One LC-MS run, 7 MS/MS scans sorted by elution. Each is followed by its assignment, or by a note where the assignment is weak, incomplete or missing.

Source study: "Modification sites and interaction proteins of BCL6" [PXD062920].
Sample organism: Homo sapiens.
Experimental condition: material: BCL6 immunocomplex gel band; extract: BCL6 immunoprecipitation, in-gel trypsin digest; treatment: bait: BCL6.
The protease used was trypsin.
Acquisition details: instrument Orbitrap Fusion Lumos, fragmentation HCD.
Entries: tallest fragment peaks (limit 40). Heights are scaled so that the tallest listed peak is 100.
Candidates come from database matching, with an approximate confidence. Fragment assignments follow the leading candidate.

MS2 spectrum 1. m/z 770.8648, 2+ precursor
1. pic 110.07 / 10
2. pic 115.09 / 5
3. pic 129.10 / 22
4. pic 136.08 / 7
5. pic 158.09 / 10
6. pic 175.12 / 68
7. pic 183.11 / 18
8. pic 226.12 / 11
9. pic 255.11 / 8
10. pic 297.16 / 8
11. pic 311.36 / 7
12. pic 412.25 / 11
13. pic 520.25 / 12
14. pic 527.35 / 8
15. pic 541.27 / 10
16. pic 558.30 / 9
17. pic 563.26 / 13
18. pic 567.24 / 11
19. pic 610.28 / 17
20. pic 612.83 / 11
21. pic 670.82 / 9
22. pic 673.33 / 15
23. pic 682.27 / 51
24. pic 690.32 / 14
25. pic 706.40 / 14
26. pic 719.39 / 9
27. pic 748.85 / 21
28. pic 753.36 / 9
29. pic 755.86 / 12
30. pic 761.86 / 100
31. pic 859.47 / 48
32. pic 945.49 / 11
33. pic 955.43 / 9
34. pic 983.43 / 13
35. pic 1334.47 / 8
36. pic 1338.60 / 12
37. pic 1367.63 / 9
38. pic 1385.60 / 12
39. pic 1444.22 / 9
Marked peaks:
158.09,y1-NH3
175.12,y1
183.11,b2-H2O
226.12,PQ internal
297.16,PQA internal
541.27,y5-NH3
558.30,y5
563.26,y10++
567.24,b6
670.82,y13++
682.27,b7
761.86,precursor-H2O++
859.47,y8
955.43,a10
983.43,b10
Peptide matches:
- LSASGEDSTIPQASR plus a sodium ion in place of a proton (+21.982 Da), site not determined	40%
- none of these	60%

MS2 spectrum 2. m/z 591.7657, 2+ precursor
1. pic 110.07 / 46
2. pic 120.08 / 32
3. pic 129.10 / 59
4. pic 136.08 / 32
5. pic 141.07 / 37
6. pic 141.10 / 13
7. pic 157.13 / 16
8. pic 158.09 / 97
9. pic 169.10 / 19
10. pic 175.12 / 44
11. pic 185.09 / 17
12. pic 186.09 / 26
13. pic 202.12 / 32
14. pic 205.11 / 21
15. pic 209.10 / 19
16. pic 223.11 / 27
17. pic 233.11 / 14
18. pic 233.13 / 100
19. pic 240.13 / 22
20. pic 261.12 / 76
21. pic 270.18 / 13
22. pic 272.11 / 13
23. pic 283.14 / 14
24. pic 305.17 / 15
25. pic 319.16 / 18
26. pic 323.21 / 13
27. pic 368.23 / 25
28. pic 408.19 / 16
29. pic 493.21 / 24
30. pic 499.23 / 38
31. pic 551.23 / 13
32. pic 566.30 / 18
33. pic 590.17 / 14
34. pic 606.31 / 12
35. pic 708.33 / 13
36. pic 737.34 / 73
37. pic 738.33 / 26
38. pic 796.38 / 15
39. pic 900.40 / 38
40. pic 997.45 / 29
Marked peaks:
120.08,immonium F
136.08,immonium Y
158.09,a2
186.09,b2
283.14,b3
408.19,PYF internal
493.21,y4
499.23,y8++
737.34,y6
900.40,y7
997.45,y8
Peptide matches:
- NAPYFPC(cam)DKA	60%
- none of these	40%

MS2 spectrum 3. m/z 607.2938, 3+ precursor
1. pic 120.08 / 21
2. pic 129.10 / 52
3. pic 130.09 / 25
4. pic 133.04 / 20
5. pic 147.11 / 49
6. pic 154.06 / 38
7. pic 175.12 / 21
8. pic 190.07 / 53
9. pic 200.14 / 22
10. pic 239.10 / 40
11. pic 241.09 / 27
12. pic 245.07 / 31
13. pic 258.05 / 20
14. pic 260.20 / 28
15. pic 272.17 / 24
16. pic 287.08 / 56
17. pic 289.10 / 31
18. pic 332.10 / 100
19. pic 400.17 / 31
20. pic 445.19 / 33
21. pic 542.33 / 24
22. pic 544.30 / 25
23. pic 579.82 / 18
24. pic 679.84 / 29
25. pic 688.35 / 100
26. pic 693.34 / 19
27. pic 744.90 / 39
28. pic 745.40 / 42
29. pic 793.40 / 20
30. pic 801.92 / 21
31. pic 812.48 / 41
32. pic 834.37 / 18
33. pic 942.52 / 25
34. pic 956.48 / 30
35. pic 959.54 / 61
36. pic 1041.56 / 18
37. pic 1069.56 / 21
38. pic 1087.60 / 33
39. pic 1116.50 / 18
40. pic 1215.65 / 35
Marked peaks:
120.08,immonium F
129.10,y1-H2O
130.09,y1-NH3
133.04,immonium C(cam)
147.11,y1
190.07,a1
260.20,y2
289.10,C(cam)GA internal
332.10,b2
445.19,b3
542.33,y5
544.30,y9++
579.82,y10++
679.84,y12-NH3++
688.35,y12++
744.90,y13++
745.40,y13++ 13C
793.40,y14-NH3++
801.92,y14++
812.48,y7
942.52,y8-NH3
959.54,y8
1087.60,y9
1215.65,y11
Peptide matches:
- (cam)-C(cam)NIC(cam)GAQFNRPANLK	90%
Mods: carbamidomethylation on the N-terminus, carbamidomethylation on C1 and carbamidomethylation on C4 | Precursor mass error: -1.2 ppm | Species: Homo sapiens

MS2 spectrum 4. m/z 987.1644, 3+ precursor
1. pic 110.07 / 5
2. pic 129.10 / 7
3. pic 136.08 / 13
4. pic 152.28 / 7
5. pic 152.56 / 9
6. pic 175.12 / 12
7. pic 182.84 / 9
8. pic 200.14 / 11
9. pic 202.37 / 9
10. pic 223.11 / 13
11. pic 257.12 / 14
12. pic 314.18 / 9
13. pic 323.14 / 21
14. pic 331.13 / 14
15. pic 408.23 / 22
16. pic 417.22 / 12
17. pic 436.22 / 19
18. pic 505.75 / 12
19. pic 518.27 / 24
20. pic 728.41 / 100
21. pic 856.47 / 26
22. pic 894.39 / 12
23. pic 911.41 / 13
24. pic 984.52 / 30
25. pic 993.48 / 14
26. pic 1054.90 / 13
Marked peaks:
136.08,immonium Y
175.12,y1
257.12,QQ internal
323.14,b3-NH3
331.13,SDQ internal
417.22,y3
436.22,b4-NH3
518.27,y4
728.41,y6
856.47,y7
894.39,b8-NH3
911.41,b8
984.52,y8
993.48,b9-NH3
Peptide matches:
- QPNISDQQVSALSYSDQIQQPLTNQR selected as M+1	90%
Mods: none | Species: Homo sapiens

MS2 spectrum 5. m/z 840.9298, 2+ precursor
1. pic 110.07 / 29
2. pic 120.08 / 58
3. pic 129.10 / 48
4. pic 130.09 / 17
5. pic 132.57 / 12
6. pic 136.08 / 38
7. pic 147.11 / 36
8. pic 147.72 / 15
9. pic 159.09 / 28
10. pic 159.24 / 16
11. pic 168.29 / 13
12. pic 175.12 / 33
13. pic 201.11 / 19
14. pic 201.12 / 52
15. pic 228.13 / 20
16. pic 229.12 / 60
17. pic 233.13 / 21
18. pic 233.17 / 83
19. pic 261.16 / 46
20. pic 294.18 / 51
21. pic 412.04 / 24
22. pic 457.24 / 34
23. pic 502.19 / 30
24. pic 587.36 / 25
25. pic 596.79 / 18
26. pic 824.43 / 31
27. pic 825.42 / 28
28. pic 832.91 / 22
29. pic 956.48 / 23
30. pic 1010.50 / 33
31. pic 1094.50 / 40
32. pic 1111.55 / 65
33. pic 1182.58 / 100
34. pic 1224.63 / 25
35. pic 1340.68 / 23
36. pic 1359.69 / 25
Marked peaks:
120.08,immonium F
129.10,y1-H2O
130.09,y1-NH3
147.11,y1
201.12,a2
229.12,b2
294.18,y2
457.24,b4
587.36,y5
1010.50,y9
1094.50,b10
1111.55,y10
1224.63,y11
Peptide matches:
- LDLDLTADSQPPVFK, carrying a sodium ion in place of a proton (+21.982 Da) at an undetermined site	90%
Species: Homo sapiens

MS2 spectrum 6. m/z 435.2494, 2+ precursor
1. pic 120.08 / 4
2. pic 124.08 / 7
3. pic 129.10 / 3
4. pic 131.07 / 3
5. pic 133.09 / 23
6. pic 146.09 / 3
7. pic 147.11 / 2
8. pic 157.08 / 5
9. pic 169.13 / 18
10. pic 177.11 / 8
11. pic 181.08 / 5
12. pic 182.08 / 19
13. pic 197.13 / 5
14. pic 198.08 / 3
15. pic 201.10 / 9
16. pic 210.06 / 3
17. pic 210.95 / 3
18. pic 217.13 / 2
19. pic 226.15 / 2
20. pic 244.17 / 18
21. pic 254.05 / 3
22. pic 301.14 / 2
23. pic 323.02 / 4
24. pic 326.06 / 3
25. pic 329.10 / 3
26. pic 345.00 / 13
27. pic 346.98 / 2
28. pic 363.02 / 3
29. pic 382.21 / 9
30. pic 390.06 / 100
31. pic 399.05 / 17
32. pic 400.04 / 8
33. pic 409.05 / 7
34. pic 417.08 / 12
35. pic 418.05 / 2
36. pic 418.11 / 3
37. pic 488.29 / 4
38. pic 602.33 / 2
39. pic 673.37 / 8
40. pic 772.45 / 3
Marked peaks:
120.08,immonium F
129.10,y1-H2O
147.11,y1
169.13,a2
197.13,b2
226.15,y2-H2O
244.17,y2
382.21,b4
488.29,y4
602.33,y5
673.37,y6
772.45,y7
Peptide matches:
- PVANPFPK	99%
Mods: none | Precursor mass error: +4.1 ppm | Species: Homo sapiens

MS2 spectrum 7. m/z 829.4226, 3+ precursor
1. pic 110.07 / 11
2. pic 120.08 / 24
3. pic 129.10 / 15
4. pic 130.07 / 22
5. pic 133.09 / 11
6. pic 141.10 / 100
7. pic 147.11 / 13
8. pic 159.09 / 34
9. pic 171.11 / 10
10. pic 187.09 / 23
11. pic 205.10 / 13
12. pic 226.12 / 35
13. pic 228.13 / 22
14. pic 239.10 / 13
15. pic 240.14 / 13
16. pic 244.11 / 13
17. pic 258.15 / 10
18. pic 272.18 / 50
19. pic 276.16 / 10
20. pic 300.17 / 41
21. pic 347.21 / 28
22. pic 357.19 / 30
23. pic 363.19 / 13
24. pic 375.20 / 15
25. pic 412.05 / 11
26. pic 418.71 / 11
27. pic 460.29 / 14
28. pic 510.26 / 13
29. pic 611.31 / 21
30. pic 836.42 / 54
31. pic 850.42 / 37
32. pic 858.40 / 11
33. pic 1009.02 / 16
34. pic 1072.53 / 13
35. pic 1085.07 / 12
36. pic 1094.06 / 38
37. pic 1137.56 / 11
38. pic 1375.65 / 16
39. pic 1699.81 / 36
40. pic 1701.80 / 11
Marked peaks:
120.08,immonium F
129.10,y1-H2O
147.11,y1
159.09,immonium W
171.11,GL internal
205.10,GF internal
226.12,PQ internal
228.13,QV internal
244.11,WG internal
258.15,y2-H2O
272.18,a2
276.16,y2
300.17,b2
357.19,b3
363.19,y3
375.20,GLGF internal
418.71,y7++
510.26,y4
611.31,y5
836.42,y7
850.42,y15++
1009.02,y18++
1085.07,y20-H2O++
1094.06,y20++
1375.65,y12
1699.81,y15
Peptide matches:
- IWGLGFLPQVSTDLTPQTFSEK, carrying a sodium ion in place of a proton (+21.982 Da) at an undetermined site	90%
Species: Homo sapiens